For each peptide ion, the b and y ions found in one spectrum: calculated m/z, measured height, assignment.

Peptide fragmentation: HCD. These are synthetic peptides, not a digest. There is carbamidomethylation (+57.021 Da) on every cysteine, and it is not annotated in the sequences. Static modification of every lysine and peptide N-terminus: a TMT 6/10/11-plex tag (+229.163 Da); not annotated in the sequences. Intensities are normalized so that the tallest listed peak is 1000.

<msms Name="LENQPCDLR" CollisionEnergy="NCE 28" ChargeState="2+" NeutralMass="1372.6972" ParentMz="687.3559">
<mz>175.119 288.203 343.254 403.230 472.297 586.340 660.313 714.398 788.372 902.415 971.482 1031.458 1086.509 1199.593</mz>
<intensity>180 1000 110 20 130 60 110 260 10 80 20 60 410 50</intensity>
<ann>"y1+" "y2+" "b1+" "y3+" "b2+" "b3+" "y5+" "b4+" "y6+" "y7+" "b6+" "y8+" "b7+" "b8+"</ann>
</msms>

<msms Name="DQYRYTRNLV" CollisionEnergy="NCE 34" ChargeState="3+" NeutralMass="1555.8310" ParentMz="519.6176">
<mz>118.086 231.170 345.197 396.714 473.256 478.245 501.314 528.769 542.799 602.362 606.828 636.319 765.425</mz>
<intensity>211 105 842 316 553 105 53 158 53 184 1000 158 368</intensity>
<ann>"y1+" "y2+" "b1+" "b4++" "b2+" "b5++" "y4+" "b6++" "y8++" "y5+" "y9++" "b3+" "y6+"</ann>
</msms>

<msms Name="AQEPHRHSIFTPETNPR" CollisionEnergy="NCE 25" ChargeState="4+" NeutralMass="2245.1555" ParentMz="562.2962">
<mz>175.119 244.135 272.172 357.182 386.215 391.542 407.706 429.237 474.764 478.260 487.262 511.942 537.783 543.294 544.293 558.308 563.625 586.810 587.307 616.305 643.352 713.358 716.886 767.410 814.405 961.474</mz>
<intensity>21 10 42 1000 31 115 156 240 21 417 188 573 31 42 31 479 52 156 146 135 292 1000 375 333 104 52</intensity>
<ann>"y1+" "y4++" "y2+" "y6++" "y3+" "b8+++" "y7++" "b9+++" "b6++" "b10+++" "y4+" "b11+++" "y9++" "b7++" "b12+++" "b3+" "y14+++" "b8++" "b13+++" "y5+" "b9++" "y6+" "b10++" "b11++" "y7+" "y8+"</ann>
</msms>